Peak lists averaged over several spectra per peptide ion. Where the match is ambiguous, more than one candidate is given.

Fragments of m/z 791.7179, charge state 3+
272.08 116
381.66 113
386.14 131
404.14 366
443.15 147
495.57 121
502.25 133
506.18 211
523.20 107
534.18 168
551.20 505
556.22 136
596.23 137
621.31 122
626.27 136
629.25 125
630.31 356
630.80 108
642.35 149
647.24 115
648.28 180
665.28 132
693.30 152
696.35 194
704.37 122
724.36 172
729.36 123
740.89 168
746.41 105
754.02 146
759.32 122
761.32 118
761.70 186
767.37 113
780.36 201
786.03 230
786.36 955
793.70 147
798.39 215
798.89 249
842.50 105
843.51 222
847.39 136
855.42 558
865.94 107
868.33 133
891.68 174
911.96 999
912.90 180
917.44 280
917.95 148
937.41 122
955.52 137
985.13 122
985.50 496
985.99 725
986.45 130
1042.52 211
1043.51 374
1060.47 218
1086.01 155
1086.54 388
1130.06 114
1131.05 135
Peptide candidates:
1) N(deam)SSNFLNDEAVSHDPQILLMK | 65%
2) NSSN(deam)FLNDEAVSHDPQILLMK | 20%
Fragment assignments, taking the likeliest candidate: y(16)(2+) = 911.96, y(17)(2+) M+1 = 985.99, y(15)(2+) = 855.42, b(5) = 551.20, y(17)(2+) = 985.50, b(4) = 404.14, y(14)(2+) M+1 = 798.89, precursor-NH3(3+) = 786.03, y(14)(2+) = 798.39, y(18)(2+) = 1042.52, y(19)(3+) = 724.36, b(5)-NH3 = 534.18, y(13)(2+) = 740.89, y(19)(2+) = 1086.01, b(4)-H2O = 386.14, b(7)-NH3 = 761.32, b(3)-H2O = 272.08, b(6)-NH3 = 647.24, a(5) = 523.20, y(7) = 842.50

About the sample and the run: Organism of origin: Zea mays. Note that fragmentation was by CID.